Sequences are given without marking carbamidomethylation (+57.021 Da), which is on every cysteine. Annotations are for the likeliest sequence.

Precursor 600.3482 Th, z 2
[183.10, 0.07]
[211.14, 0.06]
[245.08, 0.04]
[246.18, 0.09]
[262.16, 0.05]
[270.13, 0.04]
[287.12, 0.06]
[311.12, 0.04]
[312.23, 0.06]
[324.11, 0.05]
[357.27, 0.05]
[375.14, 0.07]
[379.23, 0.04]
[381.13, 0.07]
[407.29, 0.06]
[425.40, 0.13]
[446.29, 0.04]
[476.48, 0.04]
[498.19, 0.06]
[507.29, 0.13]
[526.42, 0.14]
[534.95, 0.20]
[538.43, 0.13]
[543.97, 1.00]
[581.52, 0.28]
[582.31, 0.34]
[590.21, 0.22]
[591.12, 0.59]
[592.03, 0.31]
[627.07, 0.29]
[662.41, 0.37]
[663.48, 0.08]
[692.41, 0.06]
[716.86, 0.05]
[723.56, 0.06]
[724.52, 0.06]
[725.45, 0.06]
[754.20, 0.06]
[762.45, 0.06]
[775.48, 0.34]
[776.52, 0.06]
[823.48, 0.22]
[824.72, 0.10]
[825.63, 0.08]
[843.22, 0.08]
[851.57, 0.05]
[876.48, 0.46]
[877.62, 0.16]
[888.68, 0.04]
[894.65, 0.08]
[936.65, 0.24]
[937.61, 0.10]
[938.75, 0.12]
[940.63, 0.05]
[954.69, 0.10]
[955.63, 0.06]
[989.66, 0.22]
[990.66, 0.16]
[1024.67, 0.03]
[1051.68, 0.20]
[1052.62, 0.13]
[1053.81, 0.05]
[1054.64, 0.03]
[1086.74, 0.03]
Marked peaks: 246.18 -> y2 +VK, 446.29 -> y4 +AE, 662.41 -> y6 +SE, 775.48 -> y7 +L, 876.48 -> y8 +T, 989.66 -> y9 +L, 1086.74 -> y10 +P, 543.97 -> y10 2+, 211.14 -> b2 +LP, 425.40 -> b4 +LT, 538.43 -> b5 +L, 954.69 -> b9, 357.27 -> y3-H2O, 534.95 -> y10-H2O 2+, 407.29 -> b4-H2O, 936.65 -> b9-H2O, 591.12 -> prec-H2O 2+, 663.48 -> y6 iso1, 776.52 -> y7 iso1, 877.62 -> y8 iso1, 937.61 -> b9-H2O iso1, 955.63 -> b9 iso1, 990.66 -> y9 iso1
Best hit: LPLTLSEAEVK
How sure: 0.99
Other possibilities: none found
PTMs: none
Theoretical neutral mass: 1198.6809 Da
Matched intensity: 54%
Neutral mass: 1198.682 Da
Order not shown by the fragments: S6-E7, A8-E9, V10-K11

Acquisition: Taxon: Populus tremula x Populus alba. The study asks whether poplar LYM2 paralogs and PcLYM2-2 splice variants are made as proteins and bind chitin. Leaf protein extracts of soil-grown grey poplar were enriched on chitin magnetic beads, and the pull-downs were separated by SDS-PAGE, digested in-gel and analysed by LC-MS/MS; there is no control group. Recorded for this sample: strain: INRA 717-1B4; material: leaf; extract: chitin bead affinity pull-down, SDS-PAGE gel slice in-gel tryptic digest. Enzyme: trypsin. Measurements were performed with LTQ Orbitrap Velos as the instrument. Fragment masses are of low resolution, good to about 0.5 m/z.